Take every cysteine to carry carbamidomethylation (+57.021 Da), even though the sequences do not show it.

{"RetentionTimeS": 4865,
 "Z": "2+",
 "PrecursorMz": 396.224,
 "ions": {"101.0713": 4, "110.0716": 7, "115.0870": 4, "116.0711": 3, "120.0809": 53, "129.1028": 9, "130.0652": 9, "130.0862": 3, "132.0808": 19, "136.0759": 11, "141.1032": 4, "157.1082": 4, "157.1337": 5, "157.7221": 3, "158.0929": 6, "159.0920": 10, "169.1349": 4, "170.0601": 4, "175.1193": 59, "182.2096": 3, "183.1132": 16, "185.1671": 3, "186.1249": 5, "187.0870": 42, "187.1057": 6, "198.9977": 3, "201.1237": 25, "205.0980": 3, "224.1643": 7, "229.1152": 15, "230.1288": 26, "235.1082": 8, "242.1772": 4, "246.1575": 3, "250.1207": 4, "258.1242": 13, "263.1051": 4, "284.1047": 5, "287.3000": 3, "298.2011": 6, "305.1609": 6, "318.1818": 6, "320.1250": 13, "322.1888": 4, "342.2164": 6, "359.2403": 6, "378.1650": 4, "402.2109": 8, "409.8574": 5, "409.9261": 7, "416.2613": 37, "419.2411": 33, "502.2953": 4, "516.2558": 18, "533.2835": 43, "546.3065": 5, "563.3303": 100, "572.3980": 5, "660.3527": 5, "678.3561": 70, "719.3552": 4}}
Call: LDFGLAR [likely]; or IDFGLAR [long shot]
I/L variants: identical fragment masses.
Measured neutral mass: 790.433 Da
Assigned peaks (first sequence): 120.08 -> Imm-F | 157.11 -> y(1)-H2O | 158.09 -> y(1)-NH3 | 175.12 -> y(1) | 201.12 -> a(2) | 205.10 -> internal FG | 229.12 -> b(2) | 235.11 -> internal DF-CO | 246.16 -> y(2) | 263.11 -> internal DF | 318.18 -> internal FGL | 320.13 -> internal DFG | 342.22 -> y(3)-NH3 | 359.24 -> y(3) | 416.26 -> y(4) | 546.31 -> y(5)-NH3 | 563.33 -> y(5) | 660.35 -> y(6)-H2O | 678.36 -> y(6)

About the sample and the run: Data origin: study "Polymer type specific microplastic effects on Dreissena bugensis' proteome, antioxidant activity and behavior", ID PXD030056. Derived from Dreissena rostriformis bugensis. The sample: material: digestive gland. Peptides were produced with trypsin as the protease. Acquisition was done on Q Exactive HF-X.